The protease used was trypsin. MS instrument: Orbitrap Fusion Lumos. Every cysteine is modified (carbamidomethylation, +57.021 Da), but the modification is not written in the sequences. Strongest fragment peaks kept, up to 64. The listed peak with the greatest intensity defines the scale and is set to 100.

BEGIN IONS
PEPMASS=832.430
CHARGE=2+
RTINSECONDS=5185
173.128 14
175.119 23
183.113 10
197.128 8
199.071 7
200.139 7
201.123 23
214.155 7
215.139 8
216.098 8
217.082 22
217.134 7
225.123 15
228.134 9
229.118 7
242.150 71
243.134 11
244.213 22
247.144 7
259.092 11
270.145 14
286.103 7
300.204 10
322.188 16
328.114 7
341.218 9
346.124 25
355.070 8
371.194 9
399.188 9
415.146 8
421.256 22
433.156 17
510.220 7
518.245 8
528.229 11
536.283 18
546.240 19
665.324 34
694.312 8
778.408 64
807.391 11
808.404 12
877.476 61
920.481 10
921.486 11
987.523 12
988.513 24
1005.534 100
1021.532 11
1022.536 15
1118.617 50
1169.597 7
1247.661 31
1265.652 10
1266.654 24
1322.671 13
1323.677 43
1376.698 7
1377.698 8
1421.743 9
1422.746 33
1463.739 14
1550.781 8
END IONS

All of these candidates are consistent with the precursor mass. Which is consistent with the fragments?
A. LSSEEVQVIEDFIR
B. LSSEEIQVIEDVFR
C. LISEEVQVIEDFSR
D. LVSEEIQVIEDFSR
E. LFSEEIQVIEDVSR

B

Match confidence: very strong
Fragment assignments: 173.13 a2 | 175.12 y1 | 183.11 b2-H2O | 199.07 int. SE-H2O | 200.14 int. QV-CO | 201.12 b2 | 215.14 int. EI-CO | 217.08 int. SE | 225.12 int. EI-H2O | 228.13 int. QV | 243.13 int. EI | 247.14 int. VF | 259.09 int. EE | 270.15 b3-H2O | 322.19 y2 | 328.11 int. SEE-H2O | 346.12 int. SEE | 371.19 int. EIQ | 399.19 b4-H2O | 421.26 y3 | 433.16 int. SSEE | 518.25 a5 | 528.23 b5-H2O | 536.28 y4 | 546.24 b5 | 665.32 y5 | 778.41 y6 | 877.48 y7 | 987.52 y8-H2O | 988.51 y8-NH3 | 1005.53 y8 | 1118.62 y9 | 1247.66 y10 | 1376.70 y11 | 1377.70 y11 13C | 1463.74 y12 | 1550.78 y13
Another precursor seems to contribute: LQVGPFTLLNEEFR, charge 2, m/z 831.95; its peaks: 242.15 b2 | 341.22 b3 | 694.31 y5 | 920.48 y7 | 1021.53 y8 | 1265.65 y10 | 1322.67 y11 | 1421.74 y12